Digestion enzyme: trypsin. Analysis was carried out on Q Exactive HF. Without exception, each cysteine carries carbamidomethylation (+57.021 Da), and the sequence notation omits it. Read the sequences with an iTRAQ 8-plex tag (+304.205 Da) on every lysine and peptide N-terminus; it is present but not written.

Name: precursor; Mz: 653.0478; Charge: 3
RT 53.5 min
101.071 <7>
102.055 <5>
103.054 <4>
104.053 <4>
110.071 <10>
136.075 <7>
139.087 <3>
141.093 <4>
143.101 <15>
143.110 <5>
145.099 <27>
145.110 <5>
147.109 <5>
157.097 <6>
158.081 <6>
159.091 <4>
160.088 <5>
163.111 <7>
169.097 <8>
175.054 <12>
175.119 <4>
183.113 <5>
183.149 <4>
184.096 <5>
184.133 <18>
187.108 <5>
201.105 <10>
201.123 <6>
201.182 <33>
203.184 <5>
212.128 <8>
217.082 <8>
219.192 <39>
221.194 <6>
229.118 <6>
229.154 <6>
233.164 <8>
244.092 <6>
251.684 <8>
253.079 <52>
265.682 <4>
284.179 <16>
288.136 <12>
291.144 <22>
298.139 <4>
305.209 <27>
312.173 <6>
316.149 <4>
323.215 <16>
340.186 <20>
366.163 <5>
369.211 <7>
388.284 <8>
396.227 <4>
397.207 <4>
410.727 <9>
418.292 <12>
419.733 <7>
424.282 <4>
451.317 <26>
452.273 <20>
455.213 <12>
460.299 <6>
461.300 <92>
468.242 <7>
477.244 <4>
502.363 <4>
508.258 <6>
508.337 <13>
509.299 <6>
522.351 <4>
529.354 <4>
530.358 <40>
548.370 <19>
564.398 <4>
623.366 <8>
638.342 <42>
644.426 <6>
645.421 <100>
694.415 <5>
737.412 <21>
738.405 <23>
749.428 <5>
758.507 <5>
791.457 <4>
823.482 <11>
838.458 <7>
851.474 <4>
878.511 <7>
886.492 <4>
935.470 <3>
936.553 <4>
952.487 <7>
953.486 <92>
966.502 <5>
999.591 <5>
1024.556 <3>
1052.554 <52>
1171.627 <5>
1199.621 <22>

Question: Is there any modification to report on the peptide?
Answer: Modifications to report: none.

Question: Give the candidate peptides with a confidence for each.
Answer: FGEVTDVFIPKP (prob. 99%)

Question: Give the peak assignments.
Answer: 548.370 (y2); 645.421 (y3); 323.215 (y3++); 758.507 (y4); 509.299 (b2); 638.342 (b3); 737.412 (b4); 838.458 (b5); 953.486 (b6); 1052.554 (b7); 1199.621 (b8); 530.358 (y2-H2O); 935.470 (b6-H2O); 424.282 (a1); 1024.556 (a7); 1171.627 (a8); 298.139 (int VTD-H2O); 316.149 (int VTD); 102.055 (immonium E); 305.209 (cleaved tag)

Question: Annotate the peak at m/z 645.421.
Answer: m/z 645.421 is identified as y3, representing the last 3 residues (PKP), charge 1+.

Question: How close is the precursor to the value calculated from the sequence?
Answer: Compared with the calculated m/z (653.0467), the error amounts to +1.7 ppm.